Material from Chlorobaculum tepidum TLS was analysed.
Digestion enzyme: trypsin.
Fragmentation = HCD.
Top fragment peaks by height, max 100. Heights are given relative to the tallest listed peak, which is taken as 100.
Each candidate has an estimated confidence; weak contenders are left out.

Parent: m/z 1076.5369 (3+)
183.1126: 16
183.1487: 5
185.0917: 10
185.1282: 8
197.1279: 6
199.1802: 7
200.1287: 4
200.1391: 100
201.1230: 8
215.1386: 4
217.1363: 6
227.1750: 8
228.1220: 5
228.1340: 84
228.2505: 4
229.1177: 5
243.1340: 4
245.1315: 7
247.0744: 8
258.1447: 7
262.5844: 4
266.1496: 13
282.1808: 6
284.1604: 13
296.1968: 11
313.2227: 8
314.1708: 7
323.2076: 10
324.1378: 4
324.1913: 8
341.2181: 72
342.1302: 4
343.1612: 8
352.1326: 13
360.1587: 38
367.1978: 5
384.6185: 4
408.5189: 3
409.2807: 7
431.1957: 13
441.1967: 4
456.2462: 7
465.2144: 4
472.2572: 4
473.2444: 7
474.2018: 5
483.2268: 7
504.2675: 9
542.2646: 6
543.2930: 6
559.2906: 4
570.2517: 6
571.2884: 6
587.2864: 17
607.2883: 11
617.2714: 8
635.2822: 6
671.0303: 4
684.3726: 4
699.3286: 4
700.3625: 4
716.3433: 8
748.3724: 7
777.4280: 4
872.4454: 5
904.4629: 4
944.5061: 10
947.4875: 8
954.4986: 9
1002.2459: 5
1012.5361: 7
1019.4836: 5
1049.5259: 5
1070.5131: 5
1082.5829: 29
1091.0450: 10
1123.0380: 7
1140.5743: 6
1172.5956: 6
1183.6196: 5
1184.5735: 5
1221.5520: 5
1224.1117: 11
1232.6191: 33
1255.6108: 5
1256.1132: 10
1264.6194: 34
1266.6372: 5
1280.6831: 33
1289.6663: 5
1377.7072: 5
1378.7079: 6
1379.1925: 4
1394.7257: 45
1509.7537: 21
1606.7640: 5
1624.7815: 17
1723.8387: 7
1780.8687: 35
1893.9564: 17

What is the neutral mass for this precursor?
Take the m/z, subtract 1.00728, multiply what remains by 3, and you get 3226.589 Da.

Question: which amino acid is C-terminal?
Lysine, written K.

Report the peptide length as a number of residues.
The peptide is 29 residues long.

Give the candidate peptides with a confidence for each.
{"NLIMDIPSVM(ox)GFLGVDDNPTPLRPDEVEK": "high, 99%"}

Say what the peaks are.
y4 at 504.2675, y6 at 716.3433, y7 at 872.4454, y9 at 1082.5829, y10 at 1183.6196, y11 at 1280.6831, y12 at 1394.7257, y13 at 1509.7537, y14 at 1624.7815, y15 at 1723.8387, y16 at 1780.8687, y17 at 1893.9564, y17²⁺ at 947.4875, y19²⁺ at 1049.5259, y20²⁺ at 1123.0380, y23²⁺ at 1264.6194, b2 at 228.1340, b3 at 341.2181, b4 at 472.2572, b5 at 587.2864, b6 at 700.3625, y2-H2O at 258.1447, y12-NH3 at 1377.7072, y14-H2O at 1606.7640, y20-CH4SO²⁺ at 1091.0450, y23-CH4SO²⁺ at 1232.6191, y23-H2O²⁺ at 1255.6108, y23-NH3²⁺ at 1256.1132, b3-H2O at 323.2076, b3-NH3 at 324.1913, a2 at 200.1391, a3 at 313.2227, a5 at 559.2906, int(PS) at 185.0917, int(LI-CO) at 199.1802, int(DI-CO) at 201.1230, int(IM-CO) at 217.1363, int(LI) at 227.1750, int(DI) at 229.1177, int(IM) at 245.1315, int(MD) at 247.0744, int(PSV-H2O) at 266.1496, int(PSV) at 284.1604, int(PDE) at 342.1302, int(M(ox)GF) at 352.1326, int(IMD) at 360.1587, int(PSVM(ox)) at 431.1957, int(PDEV) at 441.1967, int(M(ox)GFL) at 465.2144, int(LIMD) at 473.2444, int(PSVM(ox)GF) at 635.2822, y12-NH3 iso1 at 1378.7079

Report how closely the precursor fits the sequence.
Since the calculated m/z is 1076.5369, the error works out to 0.0 ppm.

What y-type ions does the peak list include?
y4, y6, y7, y9, y10, y11, y12, y13, y14, y15, y16, y17, y19, y20 and y23.